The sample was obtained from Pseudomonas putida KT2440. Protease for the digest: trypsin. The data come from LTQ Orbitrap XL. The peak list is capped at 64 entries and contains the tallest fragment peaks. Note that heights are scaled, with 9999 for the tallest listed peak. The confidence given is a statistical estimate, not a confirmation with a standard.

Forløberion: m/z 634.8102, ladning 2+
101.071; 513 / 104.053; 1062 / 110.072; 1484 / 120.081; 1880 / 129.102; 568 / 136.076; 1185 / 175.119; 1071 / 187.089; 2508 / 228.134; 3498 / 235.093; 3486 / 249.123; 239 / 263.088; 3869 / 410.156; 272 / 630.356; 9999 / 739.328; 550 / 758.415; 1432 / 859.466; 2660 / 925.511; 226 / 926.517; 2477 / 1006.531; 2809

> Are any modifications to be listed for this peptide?
Nope.

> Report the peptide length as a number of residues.
It has 11 residues.

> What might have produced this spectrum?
{"MMFTQPSASLR": "99%"}

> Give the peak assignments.
175.119 y(1) +R, 630.356 y(6), 758.415 y(7) +Q, 859.466 y(8) +T, 1006.531 y(9) +F, 263.088 b(2) +MM, 410.156 b(3) +F, 235.093 a(2), 249.123 int. FT, 101.071 imm(Q), 104.053 imm(M), 120.081 imm(F)

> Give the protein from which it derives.
AraC family transcriptional regulator (PPTS312_46330, A0A7U6M669), residues 1 to 11; number of other genes with the same peptide: 4.